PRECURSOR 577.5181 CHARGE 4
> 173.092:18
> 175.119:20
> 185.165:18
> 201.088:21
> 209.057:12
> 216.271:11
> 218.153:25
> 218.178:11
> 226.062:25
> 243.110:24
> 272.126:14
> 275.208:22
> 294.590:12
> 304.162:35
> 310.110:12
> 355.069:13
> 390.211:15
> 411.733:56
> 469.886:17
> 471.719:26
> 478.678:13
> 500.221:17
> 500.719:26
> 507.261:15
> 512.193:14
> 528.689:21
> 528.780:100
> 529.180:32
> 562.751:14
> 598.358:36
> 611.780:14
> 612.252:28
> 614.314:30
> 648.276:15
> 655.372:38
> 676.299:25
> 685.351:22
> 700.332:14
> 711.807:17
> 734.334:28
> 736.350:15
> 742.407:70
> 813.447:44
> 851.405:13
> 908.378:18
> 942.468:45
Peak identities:
- 243.11: b2
- 272.13: int EAA
- 275.21: y2
- 500.22: b5
- 507.26: y10++
- 598.36: y5
- 612.25: b12++
- 655.37: y6
- 700.33: y14++
- 742.41: y7
- 813.45: y8
- 908.38: b9
- 942.47: y9
Call: NQEAGHEAAGEEAAEASGPPEKK - near certain
Modifications: none | Molecular formula: C94H147N29O39 | Precursor mass error: +1.0 ppm | Bonds covered: 11 of 22 | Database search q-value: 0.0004 | Neutral mass: 2306.043 Da

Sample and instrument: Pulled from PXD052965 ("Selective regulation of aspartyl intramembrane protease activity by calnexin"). Species sampled: Mus musculus. The study characterises the in vivo interactome of the testis-specific intramembrane protease SPPL2c. SPPL2c complexes were immunoprecipitated with anti-SPPL2c beads from testis lysates of wild type and SPPL2c-deficient mice and analysed by label-free LC-MS/MS to find co-purified partners. Recorded for this sample: material: testis; treatment: immunoprecipitation with anti-SPPL2c beads; extract: 0.5% DDM lysate, on-bead tryptic digest. Proteins were subjected to digestion with trypsin. The instrument was Q Exactive HF.